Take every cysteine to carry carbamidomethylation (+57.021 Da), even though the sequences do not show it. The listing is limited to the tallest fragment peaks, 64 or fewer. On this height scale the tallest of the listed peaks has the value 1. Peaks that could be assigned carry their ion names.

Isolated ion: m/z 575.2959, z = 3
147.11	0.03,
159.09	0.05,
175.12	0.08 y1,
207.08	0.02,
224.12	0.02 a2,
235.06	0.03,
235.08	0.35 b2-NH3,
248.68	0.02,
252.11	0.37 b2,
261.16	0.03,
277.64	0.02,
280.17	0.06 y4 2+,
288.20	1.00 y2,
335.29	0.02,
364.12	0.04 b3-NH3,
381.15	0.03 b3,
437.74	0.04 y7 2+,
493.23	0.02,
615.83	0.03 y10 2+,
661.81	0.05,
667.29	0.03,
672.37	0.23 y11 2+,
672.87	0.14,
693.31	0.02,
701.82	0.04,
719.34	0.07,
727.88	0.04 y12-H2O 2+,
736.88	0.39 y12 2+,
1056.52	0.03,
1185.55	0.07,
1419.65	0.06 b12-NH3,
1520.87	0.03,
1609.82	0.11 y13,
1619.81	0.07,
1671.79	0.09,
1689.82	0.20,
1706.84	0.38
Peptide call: NHELNLESIDRDLR, probability 99%
PTMs: none; Theoretical neutral mass: 1722.8649 Da; Precursor error: +0.6 ppm; Intensity explained: 66%; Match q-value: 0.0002; From protein: Mediator of RNA polymerase II transcription subunit 1.1 (sop-3, Q9N4G4); Species: Caenorhabditis elegans; Stretches of unproven order: N5-E7, S8-D10, R11-D12

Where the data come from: The specimen is from Caenorhabditis elegans. Conditions of this sample: material: whole worm lysate, RNA bait pulldown; time: gravid adult; medium: NGM plates with E. coli HB101. The protease here was trypsin. The mass spectrometer was Q Exactive. Where isotope peaks gave a fragment's charge, it was converted to its singly charged m/z.